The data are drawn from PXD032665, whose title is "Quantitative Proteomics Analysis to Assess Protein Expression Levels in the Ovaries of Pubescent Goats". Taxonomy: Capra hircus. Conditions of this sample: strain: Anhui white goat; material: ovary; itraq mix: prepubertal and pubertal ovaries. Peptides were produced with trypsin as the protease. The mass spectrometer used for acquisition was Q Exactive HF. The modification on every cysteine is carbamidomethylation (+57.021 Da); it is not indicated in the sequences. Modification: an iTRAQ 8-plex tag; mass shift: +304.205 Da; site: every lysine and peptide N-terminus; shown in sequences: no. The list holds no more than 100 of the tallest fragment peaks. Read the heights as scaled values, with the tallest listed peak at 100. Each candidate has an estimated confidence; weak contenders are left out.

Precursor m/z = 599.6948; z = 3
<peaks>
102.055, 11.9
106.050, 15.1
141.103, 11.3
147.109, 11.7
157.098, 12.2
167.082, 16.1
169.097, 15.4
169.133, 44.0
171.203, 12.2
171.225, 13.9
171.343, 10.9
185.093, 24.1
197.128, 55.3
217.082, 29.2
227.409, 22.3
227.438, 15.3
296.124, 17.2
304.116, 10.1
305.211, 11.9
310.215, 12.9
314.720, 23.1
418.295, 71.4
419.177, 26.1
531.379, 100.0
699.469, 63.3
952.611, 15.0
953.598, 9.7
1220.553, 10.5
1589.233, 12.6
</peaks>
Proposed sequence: LLPALASVPVLPSES
Estimated probability: 90%
Modifications: only the fixed ones
Formula: C76[13C]7H141N18[15N]O24
Theoretical neutral mass: 1796.0602 Da
Explained intensity: 76%
Backbone bonds with an ion: 5 of 14
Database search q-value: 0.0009
Observed mass: 1796.063 Da
Residues whose order the peaks leave open: P3-A4, L5-L11, P12-E14
Peak assignments: {"immonium E": 102.055, "y1": 106.050, "internal PA-28": 141.103, "internal PS-28": 157.098, "internal PS-18": 167.082, "internal PA": 169.097, "internal VP-28": 169.133, "internal PS": 185.093, "internal VP": 197.128, "y2-18": 217.082, "y3-18": 304.116, "cleaved tag": 305.211, "b1": 418.295, "y4": 419.177, "b2": 531.379, "b4": 699.469, "b7-18": 952.611}